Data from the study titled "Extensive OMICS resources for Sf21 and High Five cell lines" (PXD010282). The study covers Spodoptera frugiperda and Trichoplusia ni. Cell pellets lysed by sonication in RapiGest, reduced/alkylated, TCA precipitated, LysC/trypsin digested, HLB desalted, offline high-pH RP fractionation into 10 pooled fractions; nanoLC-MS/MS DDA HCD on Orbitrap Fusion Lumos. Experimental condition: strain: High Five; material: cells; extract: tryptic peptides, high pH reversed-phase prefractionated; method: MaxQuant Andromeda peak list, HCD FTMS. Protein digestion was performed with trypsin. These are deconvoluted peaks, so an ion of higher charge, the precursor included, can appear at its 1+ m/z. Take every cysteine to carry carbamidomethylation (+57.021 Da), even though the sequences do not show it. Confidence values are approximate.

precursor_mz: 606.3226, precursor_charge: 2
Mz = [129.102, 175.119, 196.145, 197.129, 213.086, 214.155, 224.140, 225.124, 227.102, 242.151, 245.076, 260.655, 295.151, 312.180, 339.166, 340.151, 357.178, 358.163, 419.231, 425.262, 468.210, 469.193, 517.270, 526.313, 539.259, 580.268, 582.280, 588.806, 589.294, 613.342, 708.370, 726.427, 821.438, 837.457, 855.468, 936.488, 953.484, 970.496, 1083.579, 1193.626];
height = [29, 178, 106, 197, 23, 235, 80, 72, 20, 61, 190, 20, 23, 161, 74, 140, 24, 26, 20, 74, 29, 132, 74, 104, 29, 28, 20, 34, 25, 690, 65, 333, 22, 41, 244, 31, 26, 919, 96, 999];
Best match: QLDELSTIHR
ID confidence: secure, 99%
Close rivals: none
PTMs: none
Theoretical neutral mass: 1210.6306 Da
Error: +0.0 ppm
Bond coverage: 9 of 9
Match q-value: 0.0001
Residues the ladder does not order: none
Peak annotations: {"y1": 175.119, "a2": 214.155, "b2-H2O": 224.140, "b2-NH3": 225.124, "b2": 242.151, "internal DE": 245.076, "y2-NH3": 295.151, "y2": 312.180, "b3-H2O": 339.166, "b3-NH3": 340.151, "b3": 357.178, "internal LDE": 358.163, "y7-H2O++": 419.231, "y3": 425.262, "b4-H2O": 468.210, "b4-NH3": 469.193, "y4": 526.313, "b5-NH3": 582.280, "y5": 613.342, "y6": 726.427, "y7-H2O": 837.457, "y7": 855.468, "y8": 970.496, "y9": 1083.579}